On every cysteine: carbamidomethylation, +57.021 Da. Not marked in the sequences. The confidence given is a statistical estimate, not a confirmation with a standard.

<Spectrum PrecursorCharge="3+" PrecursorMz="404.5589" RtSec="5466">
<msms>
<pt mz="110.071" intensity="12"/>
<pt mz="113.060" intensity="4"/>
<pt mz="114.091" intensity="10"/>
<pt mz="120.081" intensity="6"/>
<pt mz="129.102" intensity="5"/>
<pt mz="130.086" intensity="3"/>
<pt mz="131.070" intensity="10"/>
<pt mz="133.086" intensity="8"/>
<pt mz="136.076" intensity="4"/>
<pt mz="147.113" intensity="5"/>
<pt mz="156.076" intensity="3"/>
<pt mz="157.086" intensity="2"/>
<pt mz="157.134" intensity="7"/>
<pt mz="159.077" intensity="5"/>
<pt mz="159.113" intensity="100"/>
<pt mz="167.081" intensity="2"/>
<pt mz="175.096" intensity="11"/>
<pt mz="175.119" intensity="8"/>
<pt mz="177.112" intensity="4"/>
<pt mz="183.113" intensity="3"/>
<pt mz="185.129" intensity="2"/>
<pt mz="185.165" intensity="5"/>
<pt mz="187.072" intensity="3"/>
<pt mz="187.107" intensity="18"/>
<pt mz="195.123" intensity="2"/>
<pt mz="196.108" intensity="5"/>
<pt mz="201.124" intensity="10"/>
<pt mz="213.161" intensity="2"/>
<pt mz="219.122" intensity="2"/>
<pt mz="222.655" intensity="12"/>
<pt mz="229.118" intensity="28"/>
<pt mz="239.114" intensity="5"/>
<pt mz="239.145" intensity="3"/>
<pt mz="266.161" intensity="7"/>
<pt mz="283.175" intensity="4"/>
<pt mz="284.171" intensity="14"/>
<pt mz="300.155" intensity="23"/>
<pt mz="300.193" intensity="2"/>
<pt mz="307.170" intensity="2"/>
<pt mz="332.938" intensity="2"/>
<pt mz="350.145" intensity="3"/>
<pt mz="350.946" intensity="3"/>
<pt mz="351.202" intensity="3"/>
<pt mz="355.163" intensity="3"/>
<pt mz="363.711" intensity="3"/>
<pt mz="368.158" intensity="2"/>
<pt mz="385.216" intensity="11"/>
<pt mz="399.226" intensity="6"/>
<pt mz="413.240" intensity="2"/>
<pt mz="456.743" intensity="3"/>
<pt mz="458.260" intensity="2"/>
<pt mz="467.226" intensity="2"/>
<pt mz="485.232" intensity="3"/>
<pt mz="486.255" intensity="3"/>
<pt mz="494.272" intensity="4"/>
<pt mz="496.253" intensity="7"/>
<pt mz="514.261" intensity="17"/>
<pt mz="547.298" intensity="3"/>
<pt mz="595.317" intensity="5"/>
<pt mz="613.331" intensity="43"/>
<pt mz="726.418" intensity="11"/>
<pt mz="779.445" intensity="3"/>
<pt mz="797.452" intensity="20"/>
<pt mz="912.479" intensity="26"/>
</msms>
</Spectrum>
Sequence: SVIDAIVETHK, confident
Mods: none
Molecular formula: C53H90N14O18
Monoisotopic mass: 1210.6558 Da
Intensity explained: 77%
Organism: Saccharomyces cerevisiae
Cleavage: one end was not made by the enzyme
Order taken from the database: S1-V2
Assignments:
110.071,immonium H
129.102,y_1-H2O
130.086,y_1-NH3
147.113,y_1
157.134,internal AI-CO
159.077,internal DA-CO
159.113,a_2
185.129,internal AI
185.165,internal VI-CO
187.072,internal DA
187.107,b_2
201.124,internal ID-CO
213.161,internal VI
229.118,internal ID
239.114,internal TH
266.161,y_2-H2O
284.171,y_2
300.155,internal IDA
300.193,b_3
307.170,y_5++
350.145,internal ETH-H2O
363.711,y_6++
368.158,internal ETH
385.216,y_3
399.226,y_7++
413.240,internal IDAI
456.743,y_8++
458.260,a_5
467.226,internal VETH
486.255,b_5
496.253,y_4-H2O
514.261,y_4
595.317,y_5-H2O
613.331,y_5
726.418,y_6
779.445,y_7-H2O
797.452,y_7
912.479,y_8

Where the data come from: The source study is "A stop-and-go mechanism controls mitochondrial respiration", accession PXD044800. Taxon: Saccharomyces cerevisiae. The study asks how assembly of respiratory complex IV and ATP synthase (complex V) is coordinated in yeast mitochondria, identifying the protein Mra1 as a brake on complex IV assembly. Mitochondria from wild-type and knockout yeast were analysed by complexome profiling (blue-native gel slices) and by differential label-free proteomics of triplicate mitochondrial preparations. Mitochondria solubilised in digitonin for blue-native PAGE slices, or in Laemmli buffer for SDS-PAGE sections; in-gel tryptic digestion; nano-LC C18 reversed phase; Orbitrap Exploris 480, positive mode, data-dependent HCD MS/MS, label-free. Recorded for this sample: material: mitochondria. Proteins were proteolysed with trypsin. Acquired on Orbitrap Exploris 480.